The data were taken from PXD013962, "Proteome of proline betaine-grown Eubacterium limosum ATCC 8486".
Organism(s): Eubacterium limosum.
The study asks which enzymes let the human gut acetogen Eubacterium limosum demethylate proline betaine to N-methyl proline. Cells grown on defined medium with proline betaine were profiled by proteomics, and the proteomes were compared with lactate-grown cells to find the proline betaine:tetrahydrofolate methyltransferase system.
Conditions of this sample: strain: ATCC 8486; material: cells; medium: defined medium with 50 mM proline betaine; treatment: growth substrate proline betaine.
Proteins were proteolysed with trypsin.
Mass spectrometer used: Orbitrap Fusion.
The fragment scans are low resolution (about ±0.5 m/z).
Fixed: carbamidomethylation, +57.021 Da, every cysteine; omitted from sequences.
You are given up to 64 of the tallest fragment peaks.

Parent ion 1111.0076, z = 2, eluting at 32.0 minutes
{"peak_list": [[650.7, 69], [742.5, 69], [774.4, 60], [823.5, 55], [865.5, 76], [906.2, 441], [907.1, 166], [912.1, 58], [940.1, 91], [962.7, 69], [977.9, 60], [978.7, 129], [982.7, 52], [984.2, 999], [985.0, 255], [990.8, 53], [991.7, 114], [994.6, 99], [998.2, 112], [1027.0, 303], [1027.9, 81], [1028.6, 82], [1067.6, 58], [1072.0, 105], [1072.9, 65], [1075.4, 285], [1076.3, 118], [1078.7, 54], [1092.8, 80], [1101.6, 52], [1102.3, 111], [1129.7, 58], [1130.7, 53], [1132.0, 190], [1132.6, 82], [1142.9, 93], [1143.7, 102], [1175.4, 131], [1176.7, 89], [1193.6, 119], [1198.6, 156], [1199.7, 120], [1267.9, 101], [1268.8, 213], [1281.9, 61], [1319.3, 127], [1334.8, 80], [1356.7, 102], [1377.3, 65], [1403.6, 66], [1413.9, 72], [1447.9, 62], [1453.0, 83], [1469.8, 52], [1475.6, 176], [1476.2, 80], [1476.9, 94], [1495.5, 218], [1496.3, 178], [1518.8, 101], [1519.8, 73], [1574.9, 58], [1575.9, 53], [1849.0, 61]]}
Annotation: 1175.4 is y10-H2O | 1193.6 is y10 | 998.2 is y17++ | 1102.3 is precursor-H2O++ | 1356.7 is y11 | 994.6 is y8 or b17++ | 1028.6 is b9 | 865.5 is b8 | 1447.9 is b13 | 774.4 is y6 | 912.1 is y15++ | 1469.8 is y12
Putative peptide: IIGDHTDLYAQGYFDYDSK
Estimated probability: 0.90
Theoretical neutral mass: 2220.0011 Da | Matched intensity: 14% | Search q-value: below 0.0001 | Protein's organism: Eubacterium limosum